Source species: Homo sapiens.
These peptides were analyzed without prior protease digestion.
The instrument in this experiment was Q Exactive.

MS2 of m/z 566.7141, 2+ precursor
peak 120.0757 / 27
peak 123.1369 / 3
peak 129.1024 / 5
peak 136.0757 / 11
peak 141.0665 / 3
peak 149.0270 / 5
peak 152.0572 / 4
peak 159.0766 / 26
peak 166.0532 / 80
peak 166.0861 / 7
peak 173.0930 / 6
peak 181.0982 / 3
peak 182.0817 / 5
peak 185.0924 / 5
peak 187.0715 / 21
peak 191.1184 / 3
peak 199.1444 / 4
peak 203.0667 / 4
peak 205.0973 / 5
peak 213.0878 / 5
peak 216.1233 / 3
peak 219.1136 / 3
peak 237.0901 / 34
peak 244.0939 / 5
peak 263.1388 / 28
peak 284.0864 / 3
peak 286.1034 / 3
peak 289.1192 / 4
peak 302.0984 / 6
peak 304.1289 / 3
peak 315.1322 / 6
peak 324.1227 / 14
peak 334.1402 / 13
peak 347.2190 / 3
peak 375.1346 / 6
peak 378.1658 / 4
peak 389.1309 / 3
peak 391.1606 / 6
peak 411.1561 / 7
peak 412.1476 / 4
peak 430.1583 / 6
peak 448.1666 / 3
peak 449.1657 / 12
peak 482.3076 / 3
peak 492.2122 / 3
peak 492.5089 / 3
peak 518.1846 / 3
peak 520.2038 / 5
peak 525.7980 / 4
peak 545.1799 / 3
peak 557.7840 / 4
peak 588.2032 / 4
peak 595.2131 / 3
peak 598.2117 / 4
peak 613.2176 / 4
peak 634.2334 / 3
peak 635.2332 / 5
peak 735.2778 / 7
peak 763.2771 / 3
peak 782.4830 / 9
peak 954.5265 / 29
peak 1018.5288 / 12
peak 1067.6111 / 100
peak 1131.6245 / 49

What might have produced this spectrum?
DAFGEDSSSAM(ox) (prob. 0.99)

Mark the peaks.
y1 (166.0532), y2 (237.0901), a2 (159.0766), b2 (187.0715), y3 (324.1227), b3 (334.1402), int(FGED) (449.1657), y8-64 (735.2778), y4 (411.1561), y2-64 (173.0930), b4 (391.1606), int(GED) (302.0984), b5 (520.2038), b6 (635.2332), y6 (613.2176), int(GEDS) (389.1309), int(GED-18) (284.0864), a5 (492.2122)

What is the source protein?
Nucleolar protein 58 (NOP58, Q9Y2X3), residues 373 to 383.

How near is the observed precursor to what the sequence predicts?
Theoretical m/z = 566.7086, thus error = +9.7 ppm.